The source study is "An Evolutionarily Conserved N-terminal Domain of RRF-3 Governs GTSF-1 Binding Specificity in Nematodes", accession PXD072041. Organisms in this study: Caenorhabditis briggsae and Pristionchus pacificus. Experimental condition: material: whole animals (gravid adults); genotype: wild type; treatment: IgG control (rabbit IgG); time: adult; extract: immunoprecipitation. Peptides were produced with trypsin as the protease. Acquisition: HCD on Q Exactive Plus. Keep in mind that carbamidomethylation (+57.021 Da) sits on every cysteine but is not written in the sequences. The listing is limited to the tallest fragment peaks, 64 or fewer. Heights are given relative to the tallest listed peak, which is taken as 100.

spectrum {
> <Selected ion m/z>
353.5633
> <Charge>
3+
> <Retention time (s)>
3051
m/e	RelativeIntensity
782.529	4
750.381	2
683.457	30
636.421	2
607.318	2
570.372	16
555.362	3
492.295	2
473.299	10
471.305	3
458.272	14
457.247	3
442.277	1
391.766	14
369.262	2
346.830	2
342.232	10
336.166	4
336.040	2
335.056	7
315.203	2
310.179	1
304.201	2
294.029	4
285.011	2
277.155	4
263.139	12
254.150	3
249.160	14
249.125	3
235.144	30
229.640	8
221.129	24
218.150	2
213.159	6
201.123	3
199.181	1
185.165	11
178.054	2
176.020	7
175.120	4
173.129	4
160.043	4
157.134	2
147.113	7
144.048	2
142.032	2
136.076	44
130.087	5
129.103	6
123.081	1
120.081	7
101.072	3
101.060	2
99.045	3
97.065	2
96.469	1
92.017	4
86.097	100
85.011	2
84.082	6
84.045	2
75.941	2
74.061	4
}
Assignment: IYVLVRPAK
Chance of being right: 0.75
Next best: LYVLVRPAK - 0.25
The sequence fits with Ile and with Leu.
Precursor neutral mass: 1057.668 Da
Interpreted peaks (best match):
immonium L/I	86.097
immonium Y	136.076
YV-CO internal	235.144
y6	683.457
y5	570.372
y7(2+)	391.766
a2	249.160
YV internal	263.139
VL-CO internal	185.165
y8(2+)	473.299
y6(2+)	342.232
y1	147.113
VL internal	213.159
immonium K-NH3	84.082
y1-H2O	129.103
y1-NH3	130.087
b2	277.155
y7	782.529
y1(2+)	74.061
y2-NH3	201.123
y4	471.305
y3	315.203
LVR internal	369.262
y2	218.150